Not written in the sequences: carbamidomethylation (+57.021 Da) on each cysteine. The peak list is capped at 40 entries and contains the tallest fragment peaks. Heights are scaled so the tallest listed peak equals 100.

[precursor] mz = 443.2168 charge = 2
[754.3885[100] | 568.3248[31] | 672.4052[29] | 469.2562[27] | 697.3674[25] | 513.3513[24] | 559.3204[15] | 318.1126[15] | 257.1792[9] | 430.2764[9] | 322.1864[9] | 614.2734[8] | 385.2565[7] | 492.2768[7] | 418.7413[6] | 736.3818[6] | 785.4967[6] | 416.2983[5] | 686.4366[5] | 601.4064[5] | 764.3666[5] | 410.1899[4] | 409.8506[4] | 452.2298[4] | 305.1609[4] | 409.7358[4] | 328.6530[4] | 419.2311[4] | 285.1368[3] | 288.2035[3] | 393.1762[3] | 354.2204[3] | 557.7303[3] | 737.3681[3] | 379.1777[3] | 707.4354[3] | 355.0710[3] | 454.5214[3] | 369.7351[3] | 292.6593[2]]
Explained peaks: y2+ = 322.1864, y3+ = 469.2562, y4+ = 568.3248, y5+ = 697.3674, y6+ = 754.3885, b3+ = 318.1126, y2-NH3+ = 305.1609, y3-NH3+ = 452.2298, y6-H2O+ = 736.3818, y6-NH3+ = 737.3681
Putative peptide: MGEVFFR (99%)
Formula: C41H60N10O10S | Theoretical neutral mass: 884.4215 Da | Precursor error: -2.7 ppm | Intensity explained: 54% | From protein: DnaJ domain protein (MXAN_2049, Q1DAP5) | Organism: Myxococcus xanthus | Observed mass: 884.419 Da

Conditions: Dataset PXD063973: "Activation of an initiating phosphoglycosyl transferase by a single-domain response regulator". The sample was sourced from Myxococcus xanthus DK 1622. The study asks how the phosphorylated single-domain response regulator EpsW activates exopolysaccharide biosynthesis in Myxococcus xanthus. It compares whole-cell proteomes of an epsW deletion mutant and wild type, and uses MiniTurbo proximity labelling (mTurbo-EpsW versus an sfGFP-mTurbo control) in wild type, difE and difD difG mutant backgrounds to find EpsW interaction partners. Recorded for this sample: strain: DK1622 background; material: cells. enzyme=trypsin. For these measurements the instrument was Orbitrap Exploris 480 and fragmentation was done by HCD.